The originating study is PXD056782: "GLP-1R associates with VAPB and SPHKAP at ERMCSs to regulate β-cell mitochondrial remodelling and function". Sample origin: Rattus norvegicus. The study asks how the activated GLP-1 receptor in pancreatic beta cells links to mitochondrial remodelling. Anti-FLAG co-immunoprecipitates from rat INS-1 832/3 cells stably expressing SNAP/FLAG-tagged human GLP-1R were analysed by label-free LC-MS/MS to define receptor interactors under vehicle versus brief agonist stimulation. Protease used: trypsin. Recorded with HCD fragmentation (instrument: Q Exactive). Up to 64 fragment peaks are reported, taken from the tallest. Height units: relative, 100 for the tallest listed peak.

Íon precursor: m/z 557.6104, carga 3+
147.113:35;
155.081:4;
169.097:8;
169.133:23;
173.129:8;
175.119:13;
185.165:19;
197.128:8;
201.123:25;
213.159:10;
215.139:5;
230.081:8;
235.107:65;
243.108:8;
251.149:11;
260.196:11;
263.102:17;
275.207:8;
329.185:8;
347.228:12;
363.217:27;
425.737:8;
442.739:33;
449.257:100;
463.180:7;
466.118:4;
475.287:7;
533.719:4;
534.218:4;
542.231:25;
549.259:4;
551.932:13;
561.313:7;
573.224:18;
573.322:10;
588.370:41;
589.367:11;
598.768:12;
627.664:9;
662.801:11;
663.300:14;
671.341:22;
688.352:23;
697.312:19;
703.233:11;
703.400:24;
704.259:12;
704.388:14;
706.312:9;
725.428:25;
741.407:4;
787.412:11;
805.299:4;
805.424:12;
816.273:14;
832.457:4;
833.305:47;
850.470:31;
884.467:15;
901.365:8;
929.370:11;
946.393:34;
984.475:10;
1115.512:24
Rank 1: [+43.0058]-ERDEMEIHLQSLK (0.50)
Peak annotations: {"y1": 147.11, "y2": 260.20, "y3": 347.23, "y6++": 363.22, "y4": 475.29, "b8-NH3++": 533.72, "b8-NH3++ M+1": 534.22, "b8++": 542.23, "precursor-NH3+++": 551.93, "b4": 573.22, "y5": 588.37, "b9++": 598.77, "b10++": 662.80, "b10++ M+1": 663.30, "b11-H2O++": 697.31, "b5": 704.26, "b11++": 706.31, "y6": 725.43, "b6-NH3": 816.27, "b6": 833.31, "b7-NH3": 929.37, "b7": 946.39}